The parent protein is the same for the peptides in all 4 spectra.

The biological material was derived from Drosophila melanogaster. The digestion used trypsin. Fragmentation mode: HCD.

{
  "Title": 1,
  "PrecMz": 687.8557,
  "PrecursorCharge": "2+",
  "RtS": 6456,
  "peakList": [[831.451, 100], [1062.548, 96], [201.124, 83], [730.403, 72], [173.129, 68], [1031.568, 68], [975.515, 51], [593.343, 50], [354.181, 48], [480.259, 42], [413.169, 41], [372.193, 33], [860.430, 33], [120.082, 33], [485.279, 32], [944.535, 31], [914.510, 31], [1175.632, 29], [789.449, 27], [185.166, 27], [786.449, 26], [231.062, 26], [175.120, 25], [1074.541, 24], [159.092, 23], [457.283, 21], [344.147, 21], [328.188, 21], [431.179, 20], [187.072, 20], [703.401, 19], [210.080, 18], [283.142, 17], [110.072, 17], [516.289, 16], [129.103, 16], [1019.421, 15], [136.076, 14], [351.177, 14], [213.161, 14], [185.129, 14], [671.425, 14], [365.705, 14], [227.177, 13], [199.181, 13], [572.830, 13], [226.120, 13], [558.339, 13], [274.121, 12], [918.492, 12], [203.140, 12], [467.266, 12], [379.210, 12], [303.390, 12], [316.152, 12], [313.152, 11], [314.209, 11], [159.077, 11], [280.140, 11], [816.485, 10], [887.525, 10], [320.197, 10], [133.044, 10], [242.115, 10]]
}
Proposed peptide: DDISLTHLTFGR (firm)
Assigned peaks: y1 at 175.120, y3 at 379.210, y4 at 480.259, y5 at 593.343, y6 at 730.403, y6++ at 365.705, y7 at 831.451, y8 at 944.535, y9 at 1031.568, y9++ at 516.289, y10++ at 572.830, b2 at 231.062, b3 at 344.147, b4 at 431.179, b4-H2O at 413.169, a3 at 316.152, int(ISL) at 314.209, H immonium at 110.072, F immonium at 120.082

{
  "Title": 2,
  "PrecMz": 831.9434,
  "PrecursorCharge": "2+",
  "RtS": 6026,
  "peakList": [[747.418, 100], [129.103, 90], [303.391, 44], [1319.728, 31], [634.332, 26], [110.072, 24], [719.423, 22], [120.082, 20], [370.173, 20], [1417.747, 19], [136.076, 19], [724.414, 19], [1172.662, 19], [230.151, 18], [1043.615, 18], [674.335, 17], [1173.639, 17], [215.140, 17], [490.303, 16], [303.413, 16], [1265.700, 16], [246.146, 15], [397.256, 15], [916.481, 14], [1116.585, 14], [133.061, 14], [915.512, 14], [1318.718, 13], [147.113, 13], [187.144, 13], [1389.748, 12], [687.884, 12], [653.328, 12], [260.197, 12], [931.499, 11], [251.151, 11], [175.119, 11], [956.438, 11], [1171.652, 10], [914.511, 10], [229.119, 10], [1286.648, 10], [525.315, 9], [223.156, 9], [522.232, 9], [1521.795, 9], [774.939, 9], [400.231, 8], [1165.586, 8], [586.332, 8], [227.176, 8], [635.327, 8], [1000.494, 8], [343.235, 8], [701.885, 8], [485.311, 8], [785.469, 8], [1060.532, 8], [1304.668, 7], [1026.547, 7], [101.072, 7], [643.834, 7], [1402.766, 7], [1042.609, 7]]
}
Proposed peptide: SRGVAYLPSGQSTLLN (good)
Assigned peaks: y1 at 133.061, y2 at 246.146, y9 at 916.481, b4 at 400.231, b6 at 634.332, b7 at 747.418, b9 at 931.499, b11 at 1116.585, b13 at 1304.668, b14 at 1417.747, y2-NH3 at 229.119, b13-H2O at 1286.648, b13-H2O++ at 643.834, a7 at 719.423, a14 at 1389.748, int(PSGQ) at 370.173, Q immonium at 101.072, Y immonium at 136.076

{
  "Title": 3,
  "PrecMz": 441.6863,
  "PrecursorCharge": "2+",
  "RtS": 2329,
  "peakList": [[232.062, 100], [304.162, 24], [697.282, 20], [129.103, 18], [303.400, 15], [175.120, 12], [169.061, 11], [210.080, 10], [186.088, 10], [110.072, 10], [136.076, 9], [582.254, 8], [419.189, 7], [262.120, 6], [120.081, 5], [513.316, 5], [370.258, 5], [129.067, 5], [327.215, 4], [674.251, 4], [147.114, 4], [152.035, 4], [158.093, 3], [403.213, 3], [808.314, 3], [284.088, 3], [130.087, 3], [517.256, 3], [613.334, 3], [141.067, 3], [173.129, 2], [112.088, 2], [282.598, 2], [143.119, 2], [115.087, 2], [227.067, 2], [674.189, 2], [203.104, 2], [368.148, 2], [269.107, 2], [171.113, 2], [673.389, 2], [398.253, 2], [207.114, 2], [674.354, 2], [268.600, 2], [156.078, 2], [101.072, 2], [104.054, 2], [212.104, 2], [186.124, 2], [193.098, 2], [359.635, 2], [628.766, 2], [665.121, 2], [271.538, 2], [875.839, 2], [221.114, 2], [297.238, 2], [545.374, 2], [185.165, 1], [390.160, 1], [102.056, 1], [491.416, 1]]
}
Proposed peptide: GQDYDER (firm)
Assigned peaks: y1 at 175.120, y2 at 304.162, y3 at 419.189, y4 at 582.254, y5 at 697.282, b2 at 186.088, y6-NH3 at 808.314, b2-NH3 at 169.061, b3-NH3 at 284.088, a2 at 158.093, Q immonium at 101.072, E immonium at 102.056, R-NH3 immonium at 112.088, Y immonium at 136.076

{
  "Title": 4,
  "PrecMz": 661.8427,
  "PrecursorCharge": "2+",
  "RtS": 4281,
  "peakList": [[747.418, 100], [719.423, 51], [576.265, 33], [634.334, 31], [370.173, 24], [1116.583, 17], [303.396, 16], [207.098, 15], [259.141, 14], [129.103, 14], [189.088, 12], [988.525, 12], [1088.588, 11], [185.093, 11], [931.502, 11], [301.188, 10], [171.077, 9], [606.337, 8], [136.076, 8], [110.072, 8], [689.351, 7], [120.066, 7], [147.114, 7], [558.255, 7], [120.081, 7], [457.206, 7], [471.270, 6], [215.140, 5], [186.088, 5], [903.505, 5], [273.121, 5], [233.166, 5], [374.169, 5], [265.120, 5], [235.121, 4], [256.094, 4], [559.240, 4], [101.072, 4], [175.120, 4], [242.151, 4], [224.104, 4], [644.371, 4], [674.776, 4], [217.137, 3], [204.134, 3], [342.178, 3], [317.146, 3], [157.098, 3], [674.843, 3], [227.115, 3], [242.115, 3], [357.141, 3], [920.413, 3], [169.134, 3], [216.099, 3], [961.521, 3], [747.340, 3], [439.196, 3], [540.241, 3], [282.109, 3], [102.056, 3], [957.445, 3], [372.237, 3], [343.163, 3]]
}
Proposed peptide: SRGVAYLPSGQST (firm)
Assigned peaks: y1 at 120.066, y2 at 207.098, y6 at 576.265, y7 at 689.351, b5 at 471.270, b6 at 634.334, b7 at 747.418, b9 at 931.502, b10 at 988.525, b11 at 1116.583, y1-H2O at 102.056, y2-H2O at 189.088, y3-H2O at 317.146, y4-H2O at 374.169, y6-H2O at 558.255, y6-NH3 at 559.240, b2-NH3 at 227.115, a6 at 606.337, a7 at 719.423, a9 at 903.505, a11 at 1088.588, int(GV-CO) at 129.103, int(GV) at 157.098, int(PS) at 185.093, int(GQ) at 186.088, int(QS) at 216.099, int(PSG-H2O) at 224.104, int(PSG) at 242.115, int(SGQ) at 273.121, int(PSGQ) at 370.173, int(PSGQS) at 457.206, Q immonium at 101.072, Y immonium at 136.076

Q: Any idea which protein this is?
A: Prohibitin 1 (Phb1, P24156).

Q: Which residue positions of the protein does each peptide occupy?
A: GQDYDER (111-117), DDISLTHLTFGR (166-177), SRGVAYLPSGQST (254-266), SRGVAYLPSGQSTLLN (254-269).

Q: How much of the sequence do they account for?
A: Together they cover 35 out of 276 residues (13%).